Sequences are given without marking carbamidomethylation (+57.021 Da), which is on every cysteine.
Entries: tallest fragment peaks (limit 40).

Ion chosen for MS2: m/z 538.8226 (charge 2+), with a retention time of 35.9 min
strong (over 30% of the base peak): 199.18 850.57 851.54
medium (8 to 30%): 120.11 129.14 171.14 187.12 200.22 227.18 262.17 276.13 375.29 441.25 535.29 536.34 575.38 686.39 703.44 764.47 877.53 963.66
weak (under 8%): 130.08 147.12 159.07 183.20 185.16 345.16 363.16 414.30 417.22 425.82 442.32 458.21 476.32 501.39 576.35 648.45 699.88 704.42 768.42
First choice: LIFQSIIDK
Estimated confidence: firm
Modified residues: none
Elemental formula: C51H85N11O14
Mass error: +2.7 ppm
Explained intensity: 68%
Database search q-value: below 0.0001
Protein match: NAD-dependent epimerase/dehydratase (Nmar_0084, A9A123)
Residues: 189-197
Neutral mass: 1075.631 Da
Residues the ladder does not order: S5-I6
Fragment assignments: 147.12 is y1+, 262.17 is y2+, 375.29 is y3+, 575.38 is y5+, 703.44 is y6+, 850.57 is y7+, 425.82 is y7++, 963.66 is y8+, 227.18 is b2+, 129.14 is y1-H2O+, 686.39 is y6-NH3+, 199.18 is a2+, 120.11 is immonium F, 576.35 is y5+ iso1, 704.42 is y6+ iso1, 851.54 is y7+ iso1

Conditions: The origin of the sample is Nitrosopumilus maritimus SCM1. Sample conditions: strain: SCM1; material: whole cells; medium: trace metal clean medium with 1 mM ammonia. Proteins were subjected to digestion with trypsin. Run on Orbitrap Fusion. Low-resolution MS/MS; allow 0.5 m/z on fragment masses.